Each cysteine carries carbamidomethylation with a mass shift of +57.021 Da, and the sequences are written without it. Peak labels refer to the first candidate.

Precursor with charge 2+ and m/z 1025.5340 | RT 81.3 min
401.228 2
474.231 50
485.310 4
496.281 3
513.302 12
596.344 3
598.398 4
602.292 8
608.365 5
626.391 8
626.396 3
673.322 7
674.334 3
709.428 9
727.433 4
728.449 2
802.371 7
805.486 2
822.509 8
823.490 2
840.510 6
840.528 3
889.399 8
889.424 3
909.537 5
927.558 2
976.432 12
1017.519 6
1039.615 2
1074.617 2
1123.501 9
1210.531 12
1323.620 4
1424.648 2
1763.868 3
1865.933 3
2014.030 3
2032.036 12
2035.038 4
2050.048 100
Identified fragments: y4 = 474.231 | y5 = 602.292 | y6 = 673.322 | y7 = 802.371 | y8 = 889.399 | y9 = 976.432 | y10 = 1123.501 | y11 = 1210.531 | y12 = 1323.620 | y13 = 1424.648 | y17 = 1865.933 | b5 = 513.302 | b6 = 626.391 | b7 = 727.433 | b8 = 840.528 | b9 = 927.558 | b10 = 1074.617 | b5-NH3 = 496.281 | b7-H2O = 709.428 | b8-H2O = 822.509 | b8-NH3 = 823.490 | b9-H2O = 909.537 | a5 = 485.310 | precursor = 2050.048
Top hit: IATNLLTLSFSSEAQPDSR [99%]
Mods: none
Chemical formula: C88H144N24O32
Precursor mass error: +7.6 ppm
Intensity explained: 82%
Observed mass: 2049.053 Da
Stretches of unproven order: I1-A2, T3-L5, P16-R19

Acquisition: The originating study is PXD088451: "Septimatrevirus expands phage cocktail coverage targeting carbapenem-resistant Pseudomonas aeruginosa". The digesting enzyme was trypsin. Run on timsTOF HT.